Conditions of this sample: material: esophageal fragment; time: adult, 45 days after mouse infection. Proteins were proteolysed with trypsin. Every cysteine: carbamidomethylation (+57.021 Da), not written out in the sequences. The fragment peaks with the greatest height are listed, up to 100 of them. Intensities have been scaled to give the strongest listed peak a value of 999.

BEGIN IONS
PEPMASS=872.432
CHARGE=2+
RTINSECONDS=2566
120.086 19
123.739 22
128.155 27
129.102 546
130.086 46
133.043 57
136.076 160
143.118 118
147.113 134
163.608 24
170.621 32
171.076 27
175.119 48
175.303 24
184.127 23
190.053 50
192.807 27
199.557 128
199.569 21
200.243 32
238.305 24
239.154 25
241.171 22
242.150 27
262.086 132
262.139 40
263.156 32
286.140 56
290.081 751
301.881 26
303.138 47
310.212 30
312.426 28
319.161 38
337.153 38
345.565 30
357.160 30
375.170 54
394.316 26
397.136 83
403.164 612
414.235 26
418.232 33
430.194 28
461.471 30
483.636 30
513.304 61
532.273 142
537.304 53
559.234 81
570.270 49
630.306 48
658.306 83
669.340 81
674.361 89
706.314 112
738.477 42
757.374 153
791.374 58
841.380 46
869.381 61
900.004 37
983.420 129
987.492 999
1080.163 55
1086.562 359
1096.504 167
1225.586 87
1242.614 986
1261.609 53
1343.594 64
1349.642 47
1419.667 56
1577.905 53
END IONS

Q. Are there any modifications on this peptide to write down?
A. Yes, it bears deamidation on N1.

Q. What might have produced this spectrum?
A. N(deam)EKGEVVPVCVNVGDK 90%

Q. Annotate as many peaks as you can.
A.
m/z 987.492: y9
m/z 129.102: y1-H2O
m/z 1086.562: y10
m/z 1096.504: b10-NH3
m/z 757.374: b7
m/z 532.273: y5
m/z 147.113: y1
m/z 658.306: b6
m/z 669.340: int. PVCVNV
m/z 559.234: b5
m/z 791.374: y7
m/z 133.043: Imm-C(cam)
m/z 286.140: int. GEV
m/z 570.270: int. PVCVN
m/z 630.306: a6
m/z 130.086: y1-NH3
m/z 262.139: y2
m/z 319.161: y3
m/z 418.232: y4
m/z 357.160: int. PVC
m/z 430.194: b4
m/z 414.235: int. KGEV